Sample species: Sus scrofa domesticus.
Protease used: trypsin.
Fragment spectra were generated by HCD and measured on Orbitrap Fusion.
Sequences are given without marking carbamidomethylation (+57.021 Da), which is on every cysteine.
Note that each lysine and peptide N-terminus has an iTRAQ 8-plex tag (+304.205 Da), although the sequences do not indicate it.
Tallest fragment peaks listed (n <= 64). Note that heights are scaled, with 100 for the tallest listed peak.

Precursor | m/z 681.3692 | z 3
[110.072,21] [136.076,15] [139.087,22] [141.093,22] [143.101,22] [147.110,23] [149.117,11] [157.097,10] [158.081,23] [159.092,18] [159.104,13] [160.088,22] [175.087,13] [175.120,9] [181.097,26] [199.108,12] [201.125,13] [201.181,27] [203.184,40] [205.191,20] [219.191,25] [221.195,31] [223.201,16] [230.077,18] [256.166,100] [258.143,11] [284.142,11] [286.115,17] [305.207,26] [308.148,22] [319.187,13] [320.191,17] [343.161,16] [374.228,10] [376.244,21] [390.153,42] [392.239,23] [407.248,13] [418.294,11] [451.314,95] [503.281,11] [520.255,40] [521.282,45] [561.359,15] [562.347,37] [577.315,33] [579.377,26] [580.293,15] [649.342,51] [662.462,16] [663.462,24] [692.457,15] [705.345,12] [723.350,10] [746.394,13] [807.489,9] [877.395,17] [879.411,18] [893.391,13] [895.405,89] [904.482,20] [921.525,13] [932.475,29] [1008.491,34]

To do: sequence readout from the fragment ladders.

The 3+ precursor at m/z 681.3692 corresponds to a neutral mass of 2041.086 Da.

For the y series, read from the C-terminus and start from water plus a proton (19.018):
y1 451.314: +432.296 = K(+304.21)
y2 579.377: +128.063 = Q
y3 692.457: +113.080 = L/I
y4 807.489: +115.032 = D
y5 921.525: +114.036 = N
From the final y ion to the whole peptide (MH+): 1120.57 = residues left unassigned

b ladder as read from the N-terminus, with a proton (1.007) as the base:
b1 392.239: +391.232 = S with the terminal +304.21
b2 521.282: +129.043 = E
b 723.350: +202.068 = tentatively A + M, or D + S, order unknown
b 895.405: +172.055 = tentatively D + G, order unknown
b 1008.491: +113.086 = L/I

The complement of y 921.525 lies 113.08 from b 1008.491: L/I

Result: SE{202.068}{172.055}LLNDLQK, incomplete where a mass is shown. L = Leu or Ile.

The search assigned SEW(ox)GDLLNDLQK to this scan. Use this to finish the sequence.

202.068 = W(ox) (calculated 202.074)
172.055 = GD (calculated 172.048)
The peptide's calculated mass is 2041.094 Da.

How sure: 90%
Peak assignments:
451.314 → y1
579.377 → y2
692.457 → y3
807.489 → y4
921.525 → y5
392.239 → b1
521.282 → b2
723.350 → b3
895.405 → b5
1008.491 → b6
561.359 → y2-H2O
562.347 → y2-NH3
904.482 → y5-NH3
503.281 → b2-H2O
705.345 → b3-H2O
877.395 → b5-H2O
343.161 → int LND
159.092 → imm. W